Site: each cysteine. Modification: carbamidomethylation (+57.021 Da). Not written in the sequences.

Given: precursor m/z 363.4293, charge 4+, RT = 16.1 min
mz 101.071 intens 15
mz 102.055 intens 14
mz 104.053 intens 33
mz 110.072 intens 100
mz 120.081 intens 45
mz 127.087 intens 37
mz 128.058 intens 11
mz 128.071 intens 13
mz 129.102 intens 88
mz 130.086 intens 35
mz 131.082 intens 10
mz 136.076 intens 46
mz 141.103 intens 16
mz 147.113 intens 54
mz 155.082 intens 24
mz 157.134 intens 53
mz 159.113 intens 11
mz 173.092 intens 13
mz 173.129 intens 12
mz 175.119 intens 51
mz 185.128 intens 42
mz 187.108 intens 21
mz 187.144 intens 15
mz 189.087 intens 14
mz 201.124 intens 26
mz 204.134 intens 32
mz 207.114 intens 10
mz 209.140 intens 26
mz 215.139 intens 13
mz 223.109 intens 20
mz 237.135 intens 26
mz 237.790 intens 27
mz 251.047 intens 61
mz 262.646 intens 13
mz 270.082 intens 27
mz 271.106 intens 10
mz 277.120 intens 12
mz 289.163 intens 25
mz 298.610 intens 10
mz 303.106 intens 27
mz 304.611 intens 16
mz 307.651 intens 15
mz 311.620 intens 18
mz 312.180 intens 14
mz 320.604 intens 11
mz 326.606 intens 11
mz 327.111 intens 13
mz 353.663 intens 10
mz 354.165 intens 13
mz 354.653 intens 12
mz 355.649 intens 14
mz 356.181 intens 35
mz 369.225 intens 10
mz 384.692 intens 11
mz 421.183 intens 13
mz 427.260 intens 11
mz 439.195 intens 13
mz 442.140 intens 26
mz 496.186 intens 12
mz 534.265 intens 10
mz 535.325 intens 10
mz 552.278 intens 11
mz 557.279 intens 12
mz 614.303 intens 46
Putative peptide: AEHTLMGPGGSTHR
Assignment confidence: 99%
Theoretical neutral mass: 1449.6783 Da
Precursor mass error: +6.7 ppm
Explained intensity: 28%
Cleavages seen: 9 of 13
Source protein: ARF GTPase-activating protein GIT1 (Git1, Q68FF6)
Protein positions: 497-510
Organism: Mus musculus
Measured neutral mass: 1449.688 Da
Residues the ladder does not order: A1-T4, G10-S11
Peak annotations: 102.055 E immonium; 104.053 M immonium; 110.072 H immonium; 173.092 a2; 175.119 y1; 207.114 y3^2; 237.790 y7^3; 307.651 y6^2; 312.180 y2; 356.181 y7^2; 384.692 y8^2; 421.183 b4-H2O; 439.195 b4; 534.265 b5-H2O; 552.278 b5; 557.279 y5; 614.303 y6

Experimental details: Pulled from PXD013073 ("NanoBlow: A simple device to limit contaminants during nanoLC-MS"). The sample was prepared from Mus musculus. Experimental condition: material: brain tryptic digest; dose: 100 ng peptide injected. Protein cleavage by trypsin. How were the spectra acquired? On Q Exactive, using HCD.